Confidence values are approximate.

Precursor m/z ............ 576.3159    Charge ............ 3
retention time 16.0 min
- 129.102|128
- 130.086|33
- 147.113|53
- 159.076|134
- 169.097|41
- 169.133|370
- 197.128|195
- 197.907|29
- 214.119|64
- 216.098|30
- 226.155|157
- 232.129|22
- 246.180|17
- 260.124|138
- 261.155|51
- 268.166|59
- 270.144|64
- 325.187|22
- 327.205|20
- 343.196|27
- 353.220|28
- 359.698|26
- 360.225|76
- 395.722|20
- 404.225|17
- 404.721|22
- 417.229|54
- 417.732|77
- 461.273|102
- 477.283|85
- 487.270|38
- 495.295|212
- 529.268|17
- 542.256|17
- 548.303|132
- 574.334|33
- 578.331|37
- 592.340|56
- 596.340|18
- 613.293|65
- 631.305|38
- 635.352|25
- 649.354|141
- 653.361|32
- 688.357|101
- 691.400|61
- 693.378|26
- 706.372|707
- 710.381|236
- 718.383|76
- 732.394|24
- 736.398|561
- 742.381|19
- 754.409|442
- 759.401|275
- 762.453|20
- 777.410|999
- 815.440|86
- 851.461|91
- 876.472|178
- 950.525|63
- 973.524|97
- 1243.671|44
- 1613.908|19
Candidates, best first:
- TGTPKPATPVAGTSTNVK - confident
Modifications: none; Precursor mass error: -0.1 ppm; Matched intensity: 83%; Cleavages seen: 13 of 17; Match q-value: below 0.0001; Protein: UFD1 protein (SMACR_04187, A0A8S8ZMT4); Position in protein: 273-290; Residues the ladder does not order: T1-G2, P4-A7
Explained peaks: y1+ 147.11, y2+ 246.18, y3+ 360.23, y4+ 461.27, y5+ 548.30, y6+ 649.35, y7+ 706.37, y8+ 777.41, y9+ 876.47, y10+ 973.52, y10++ 487.27, b2+ 159.08, b3+ 260.12, b7+ 653.36, b8+ 754.41, b9+ 851.46, b10+ 950.53, y1-H2O+ 129.10, y1-NH3+ 130.09, y3-NH3+ 343.20, y7-H2O+ 688.36, y8-H2O+ 759.40, b7-H2O+ 635.35, b8-H2O+ 736.40, b9-H2O++ 417.23, a3+ 232.13, internal PA 169.10, internal PV-CO 169.13, internal PV 197.13, internal NV 214.12, internal TN 216.10, internal PK 226.16, internal PVA 268.17, internal PAT 270.14, internal PVAG 325.19, internal TPK 327.21, internal PKPAT 495.30, internal PKPATP 592.34

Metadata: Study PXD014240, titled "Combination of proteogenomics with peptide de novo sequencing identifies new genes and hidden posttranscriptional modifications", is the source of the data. Taxonomy: Sordaria macrospora. The sample: strain: R19027 (wild type); genotype: wild type; genome: PRJNA391581; material: mycelium; time: 7 days; medium: BMM liquid medium; method: trypsin digestion, pH 8. The digestion used trypsin.